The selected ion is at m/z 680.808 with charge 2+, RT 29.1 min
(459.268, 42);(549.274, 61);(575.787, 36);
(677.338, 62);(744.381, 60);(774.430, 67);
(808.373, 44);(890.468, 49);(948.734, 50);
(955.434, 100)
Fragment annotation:
| m/z | ion |
|---|---|
| 955.434 | y9+ |
| 677.338 | y7+ |
| 744.381 | y8-CH4SO+ |
| 808.373 | y8+ |
| 459.268 | y5+ |
Best candidate: IYEM(ox)MAM(ox)AVGGR (probable, 85%) or anything else (unlikely, 15%)
Mods: oxidation on M4 and oxidation on M7 | Theoretical neutral mass: 1359.5985 Da | Matched intensity: 54% | Cleavages seen: 4 of 11 | Order not shown by the fragments: I1-E3, A6-M7, A8-R12

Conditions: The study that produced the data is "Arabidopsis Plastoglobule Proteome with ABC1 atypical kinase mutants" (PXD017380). The sample originates from Arabidopsis thaliana. Recorded for this sample: strain: Col-0; time: 2.5 weeks growth; medium: soil, 16 hour photoperiod. Digestion of the proteins employed trypsin. Note that the instrument was Q Exactive.